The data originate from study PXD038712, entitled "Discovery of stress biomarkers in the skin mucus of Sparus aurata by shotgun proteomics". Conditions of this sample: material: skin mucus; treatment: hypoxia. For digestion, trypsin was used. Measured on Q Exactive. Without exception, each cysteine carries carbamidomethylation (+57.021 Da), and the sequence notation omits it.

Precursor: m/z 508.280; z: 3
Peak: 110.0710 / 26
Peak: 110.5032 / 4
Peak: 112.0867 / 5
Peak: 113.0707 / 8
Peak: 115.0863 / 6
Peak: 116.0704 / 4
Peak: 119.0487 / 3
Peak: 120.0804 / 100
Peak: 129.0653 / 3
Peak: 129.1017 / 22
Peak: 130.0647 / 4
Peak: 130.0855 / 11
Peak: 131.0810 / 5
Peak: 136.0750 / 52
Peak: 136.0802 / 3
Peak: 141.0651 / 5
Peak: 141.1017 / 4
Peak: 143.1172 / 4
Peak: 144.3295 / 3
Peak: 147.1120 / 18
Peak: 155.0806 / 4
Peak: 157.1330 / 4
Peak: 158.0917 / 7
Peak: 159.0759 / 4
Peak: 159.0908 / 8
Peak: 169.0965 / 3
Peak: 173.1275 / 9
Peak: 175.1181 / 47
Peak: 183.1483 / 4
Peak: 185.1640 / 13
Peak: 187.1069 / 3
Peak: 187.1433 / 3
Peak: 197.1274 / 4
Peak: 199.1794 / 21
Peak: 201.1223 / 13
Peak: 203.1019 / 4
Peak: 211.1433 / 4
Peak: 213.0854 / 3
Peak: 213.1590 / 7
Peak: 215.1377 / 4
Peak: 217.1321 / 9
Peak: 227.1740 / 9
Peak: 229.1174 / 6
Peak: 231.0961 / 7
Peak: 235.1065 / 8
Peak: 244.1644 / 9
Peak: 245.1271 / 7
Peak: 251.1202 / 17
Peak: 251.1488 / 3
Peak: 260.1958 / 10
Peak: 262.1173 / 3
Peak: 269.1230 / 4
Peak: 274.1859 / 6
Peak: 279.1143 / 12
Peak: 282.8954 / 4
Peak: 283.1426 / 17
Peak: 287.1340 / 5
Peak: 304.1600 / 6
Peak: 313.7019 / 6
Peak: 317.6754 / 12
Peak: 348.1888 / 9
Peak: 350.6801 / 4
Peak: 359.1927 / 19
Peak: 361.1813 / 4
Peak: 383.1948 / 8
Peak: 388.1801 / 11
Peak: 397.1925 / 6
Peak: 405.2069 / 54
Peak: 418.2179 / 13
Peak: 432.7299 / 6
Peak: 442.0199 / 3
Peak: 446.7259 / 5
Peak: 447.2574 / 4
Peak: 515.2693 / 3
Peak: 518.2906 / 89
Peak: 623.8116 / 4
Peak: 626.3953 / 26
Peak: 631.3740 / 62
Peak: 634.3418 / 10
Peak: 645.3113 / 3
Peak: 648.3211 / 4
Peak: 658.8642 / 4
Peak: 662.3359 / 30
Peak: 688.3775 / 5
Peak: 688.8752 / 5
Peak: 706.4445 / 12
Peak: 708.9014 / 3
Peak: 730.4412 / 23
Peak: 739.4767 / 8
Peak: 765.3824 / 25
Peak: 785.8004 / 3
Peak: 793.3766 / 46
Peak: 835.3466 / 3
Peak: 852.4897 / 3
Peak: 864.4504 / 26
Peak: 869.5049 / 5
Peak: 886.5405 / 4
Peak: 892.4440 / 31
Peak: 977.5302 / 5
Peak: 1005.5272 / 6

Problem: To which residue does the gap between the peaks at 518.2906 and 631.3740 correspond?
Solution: Measured gap 113.0834 versus residue mass 113.0841: a match to leucine or isoleucine (L/I).

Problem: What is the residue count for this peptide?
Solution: The peptide is 12 residues long.

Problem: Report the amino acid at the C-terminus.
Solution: That is arginine (R).

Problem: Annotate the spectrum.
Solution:
- 175.1181: y1+ +R
- 304.1600: y2+ +E
- 405.2069: y3+ +T
- 518.2906: y4+ +I
- 631.3740: y5+ +I
- 730.4412: y6+ +V
- 688.3775: y11++
- 262.1173: b2+ +FN
- 418.2179: b3+ +R
- 515.2693: b4+ +P
- 662.3359: b5+ +F
- 793.3766: b6+ +M
- 397.1925: b6++
- 892.4440: b7+ +V
- 446.7259: b7++
- 1005.5272: b8+ +I
- 158.0917: y1-NH3+
- 287.1340: y2-NH3+
- 388.1801: y3-NH3+
- 645.3113: b5-NH3+
- 634.3418: a5+
- 765.3824: a6+
- 864.4504: a7+
- 977.5302: a8+
- 185.1640: int VI-CO
- 187.1433: int IT-CO
- 197.1274: int IT-H2O
- 199.1794: int II-CO
- 203.1019: int TE-CO
- 213.0854: int TE-H2O
- 213.1590: int VI
- 215.1377: int IT
- 217.1321: int PF-CO
- 227.1740: int II
- 231.0961: int TE
- 245.1271: int PF
- 251.1202: int FM-CO
- 279.1143: int FM
- 112.0867: imm(R-NH3)
- 120.0804: imm(F)
- 688.8752: y11++ 13C

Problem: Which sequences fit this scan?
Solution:
1. FNRPFMVIITER 99%

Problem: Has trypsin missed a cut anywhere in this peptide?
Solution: No missed cleavages.

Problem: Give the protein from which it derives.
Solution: Thyroxine-binding globulin (A0A671VSM1), residues 400 to 411 (other genes whose proteins hold it: 3).